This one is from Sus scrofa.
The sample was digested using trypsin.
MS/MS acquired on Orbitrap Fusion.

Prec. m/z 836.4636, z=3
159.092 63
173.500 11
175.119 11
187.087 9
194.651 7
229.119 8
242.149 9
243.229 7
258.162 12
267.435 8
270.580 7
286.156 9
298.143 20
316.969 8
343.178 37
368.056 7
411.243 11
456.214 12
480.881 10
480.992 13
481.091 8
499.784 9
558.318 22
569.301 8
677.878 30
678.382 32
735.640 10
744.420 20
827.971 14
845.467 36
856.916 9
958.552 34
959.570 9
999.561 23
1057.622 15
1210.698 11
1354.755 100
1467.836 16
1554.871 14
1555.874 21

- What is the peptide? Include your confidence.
  GVWVNGLQVSLPAEVLTSVFVHR [confident, 99%]

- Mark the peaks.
  - y1, 175.119
- y4, 558.318
- y6, 744.420
- y7, 845.467
- y8, 958.552
- y9, 1057.622
- y12, 1354.755
- y12++, 677.878
- y13, 1467.836
- y14, 1554.871
- b3, 343.178
- internal EV, 229.119
- internal LQ, 242.149
- internal VW-CO, 258.162
- internal VW, 286.156
- internal PAE, 298.143
- W immonium, 159.092
- y12++ M+1, 678.382
- y14 M+1, 1555.874

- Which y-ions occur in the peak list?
  y1, y4, y6, y7, y8, y9, y12, y13 and y14.

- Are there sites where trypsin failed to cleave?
  None present.

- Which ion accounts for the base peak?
  Identity of m/z 1354.755: y12 - the last 12 residues (PAEVLTSVFVHR), charge 1+.

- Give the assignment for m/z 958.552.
  The peak at m/z 958.552 comes from y8, that is, the last 8 residues (LTSVFVHR), charge 1+.